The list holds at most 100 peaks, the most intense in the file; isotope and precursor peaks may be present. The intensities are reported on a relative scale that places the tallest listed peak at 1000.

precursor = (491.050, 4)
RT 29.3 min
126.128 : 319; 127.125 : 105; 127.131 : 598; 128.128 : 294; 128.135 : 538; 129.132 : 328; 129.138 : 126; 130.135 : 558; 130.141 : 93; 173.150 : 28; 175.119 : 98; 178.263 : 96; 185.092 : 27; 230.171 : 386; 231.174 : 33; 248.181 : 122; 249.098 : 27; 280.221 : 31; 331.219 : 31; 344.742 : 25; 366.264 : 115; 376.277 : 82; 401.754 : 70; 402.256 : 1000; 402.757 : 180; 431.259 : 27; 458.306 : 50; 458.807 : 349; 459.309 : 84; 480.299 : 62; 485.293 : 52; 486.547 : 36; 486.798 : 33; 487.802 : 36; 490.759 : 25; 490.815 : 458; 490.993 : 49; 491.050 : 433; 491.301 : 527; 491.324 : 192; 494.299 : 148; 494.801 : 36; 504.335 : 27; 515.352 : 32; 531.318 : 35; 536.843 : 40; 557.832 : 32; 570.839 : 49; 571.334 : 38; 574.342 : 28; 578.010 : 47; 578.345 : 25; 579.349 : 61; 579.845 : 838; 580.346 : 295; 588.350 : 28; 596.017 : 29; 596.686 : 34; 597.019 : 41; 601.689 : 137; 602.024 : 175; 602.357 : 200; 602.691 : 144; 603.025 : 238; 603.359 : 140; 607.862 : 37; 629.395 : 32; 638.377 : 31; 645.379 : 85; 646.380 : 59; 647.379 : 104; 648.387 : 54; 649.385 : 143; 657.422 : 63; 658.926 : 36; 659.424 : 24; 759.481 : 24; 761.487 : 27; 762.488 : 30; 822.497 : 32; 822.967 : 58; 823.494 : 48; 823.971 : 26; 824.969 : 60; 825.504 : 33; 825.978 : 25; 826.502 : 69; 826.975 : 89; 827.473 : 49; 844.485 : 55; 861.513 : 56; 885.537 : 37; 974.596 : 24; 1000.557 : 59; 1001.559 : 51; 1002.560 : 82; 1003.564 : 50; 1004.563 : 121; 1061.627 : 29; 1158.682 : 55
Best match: [TMT6plex]-TK[TMT6plex]DPSLGGTNK[TMT6plex]R, near certain
Modifications: a TMT 6/10/11-plex tag on the N-terminus, a TMT 6/10/11-plex tag on K2 and a TMT 6/10/11-plex tag on K11
Calculated monoisotopic mass: 1960.1674 Da
Matched intensity: 63%
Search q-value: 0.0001
Precursor neutral mass: 1960.171 Da
Order taken from the database: T9-K11
Marked peaks:
175.119,y1
861.513,y6
431.259,y6^2
974.596,y7
487.802,y7^2
1061.627,y8
531.318,y8^2
1158.682,y9
579.845,y9^2
331.219,b1
344.742,b2^2
402.256,b3^2
494.299,b5^2
579.349,b7^2
607.862,b8^2
515.352,y2-NH3
629.395,y3-NH3
844.485,y6-NH3
485.293,b5-H2O^2
570.839,b7-NH3^2
649.385,b9-H2O^2
486.547,prec-H2O^4
486.798,prec-NH3^4
491.050,prec^4
185.092,int. PS
230.171,cleaved tag
126.128,reporter ion
127.125,reporter ion
127.131,reporter ion
128.128,reporter ion
128.135,reporter ion
129.132,reporter ion
129.138,reporter ion
130.135,reporter ion
130.141,reporter ion
231.174,cleaved tag+i
402.757,b3^2+i
491.301,prec^4+i
494.801,b5^2+i
580.346,y9^2+i

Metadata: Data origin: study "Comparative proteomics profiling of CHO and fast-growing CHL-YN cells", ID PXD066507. Species sampled: Cricetulus griseus. Conditions of this sample: tmt channels: CHO-K1-IgG cells, CHL-YN-IgG cells, lung tissue (triplicates); fraction: 24. The peptides result from digestion with trypsin. Which instrument and fragmentation? Orbitrap Fusion Lumos and HCD.